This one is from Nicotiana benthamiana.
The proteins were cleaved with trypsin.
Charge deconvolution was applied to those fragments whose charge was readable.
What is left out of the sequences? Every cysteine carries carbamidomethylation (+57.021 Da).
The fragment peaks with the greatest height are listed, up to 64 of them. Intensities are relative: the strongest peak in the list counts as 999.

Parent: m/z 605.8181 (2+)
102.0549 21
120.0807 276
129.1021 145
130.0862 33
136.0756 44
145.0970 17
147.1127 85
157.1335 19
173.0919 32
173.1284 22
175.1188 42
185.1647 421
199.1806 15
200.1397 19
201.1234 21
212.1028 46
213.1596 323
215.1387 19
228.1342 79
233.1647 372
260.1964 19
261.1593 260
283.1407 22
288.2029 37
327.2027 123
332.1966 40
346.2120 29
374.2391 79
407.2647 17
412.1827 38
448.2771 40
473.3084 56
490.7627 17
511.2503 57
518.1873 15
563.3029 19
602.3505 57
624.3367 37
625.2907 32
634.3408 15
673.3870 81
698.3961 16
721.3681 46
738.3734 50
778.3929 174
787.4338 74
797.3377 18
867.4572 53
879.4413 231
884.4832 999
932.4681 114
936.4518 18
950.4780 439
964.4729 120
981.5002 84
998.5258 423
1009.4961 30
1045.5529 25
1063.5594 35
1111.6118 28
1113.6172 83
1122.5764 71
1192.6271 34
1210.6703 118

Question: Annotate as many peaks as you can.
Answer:
ion	m/z
imm. F	120.0807
y(1)-H2O	129.1021
y(1)-NH3	130.0862
y(1)	147.1127
a(2)	233.1647
y(2)	260.1964
b(2)	261.1593
b(3)	332.1966
y(4)	448.2771
y(5)	563.3029
y(6)	634.3408
y(7)	721.3681
y(8)	778.3929
y(9)	879.4413
y(10)-H2O	932.4681
y(10)	950.4780
y(11)-H2O	1045.5529
y(11)	1063.5594

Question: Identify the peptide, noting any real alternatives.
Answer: FLATGSADTSIK
Match probability: 99%